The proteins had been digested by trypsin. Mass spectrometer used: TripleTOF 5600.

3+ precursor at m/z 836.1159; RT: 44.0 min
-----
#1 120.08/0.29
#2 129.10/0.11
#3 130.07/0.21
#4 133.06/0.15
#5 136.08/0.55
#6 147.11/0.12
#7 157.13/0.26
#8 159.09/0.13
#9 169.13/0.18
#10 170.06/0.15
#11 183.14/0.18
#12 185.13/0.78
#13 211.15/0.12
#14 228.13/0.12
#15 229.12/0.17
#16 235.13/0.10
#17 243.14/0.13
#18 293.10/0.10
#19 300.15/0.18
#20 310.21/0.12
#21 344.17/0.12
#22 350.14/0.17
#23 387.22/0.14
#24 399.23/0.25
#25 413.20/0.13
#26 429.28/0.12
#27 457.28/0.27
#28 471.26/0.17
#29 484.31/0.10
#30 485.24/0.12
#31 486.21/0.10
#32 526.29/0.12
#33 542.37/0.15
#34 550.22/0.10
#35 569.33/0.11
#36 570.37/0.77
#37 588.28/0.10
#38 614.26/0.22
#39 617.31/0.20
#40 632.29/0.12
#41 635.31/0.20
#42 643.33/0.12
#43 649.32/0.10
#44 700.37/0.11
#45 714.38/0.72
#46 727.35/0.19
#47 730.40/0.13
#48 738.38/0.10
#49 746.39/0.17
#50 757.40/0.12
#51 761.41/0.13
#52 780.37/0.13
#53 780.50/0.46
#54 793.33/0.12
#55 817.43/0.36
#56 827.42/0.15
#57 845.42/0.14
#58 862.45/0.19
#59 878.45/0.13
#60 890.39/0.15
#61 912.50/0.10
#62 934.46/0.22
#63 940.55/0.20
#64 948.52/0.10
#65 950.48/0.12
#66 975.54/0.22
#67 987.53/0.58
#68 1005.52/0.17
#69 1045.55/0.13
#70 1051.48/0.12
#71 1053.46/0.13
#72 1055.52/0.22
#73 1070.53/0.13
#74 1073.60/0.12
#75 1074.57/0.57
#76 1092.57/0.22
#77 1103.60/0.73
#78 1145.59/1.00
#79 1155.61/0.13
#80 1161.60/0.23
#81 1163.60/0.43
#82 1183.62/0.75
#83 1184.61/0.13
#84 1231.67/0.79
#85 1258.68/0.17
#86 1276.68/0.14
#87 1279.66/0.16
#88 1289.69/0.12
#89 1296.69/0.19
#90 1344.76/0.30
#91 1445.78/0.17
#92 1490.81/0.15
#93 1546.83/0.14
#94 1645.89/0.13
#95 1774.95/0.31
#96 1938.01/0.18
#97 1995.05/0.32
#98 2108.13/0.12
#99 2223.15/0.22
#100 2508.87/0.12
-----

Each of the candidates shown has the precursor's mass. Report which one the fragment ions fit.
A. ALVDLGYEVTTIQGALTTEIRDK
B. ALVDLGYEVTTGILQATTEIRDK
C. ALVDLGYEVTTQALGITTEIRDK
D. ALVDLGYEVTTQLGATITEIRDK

Candidate A. Compare the matched b and y ions: 19 for A, 16 for B, 17 for C and 17 for D.

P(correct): 99%
Fragment ions: 136.08 = imm. Y, 147.11 = y1, 157.13 = a2, 185.13 = b2, 399.23 = b4, 569.33 = b6, 643.33 = y5-NH3, 714.38 = b7-H2O, 761.41 = y6, 845.42 = y7-NH3, 862.45 = y7, 975.54 = y8, 1045.55 = y19-H2O(2+), 1103.60 = y10, 1161.60 = y21(2+), 1231.67 = y11, 1344.76 = y12, 1445.78 = y13, 1546.83 = y14, 1645.89 = y15, 1774.95 = y16, 1938.01 = y17, 1995.05 = y18, 2108.13 = y19, 2223.15 = y20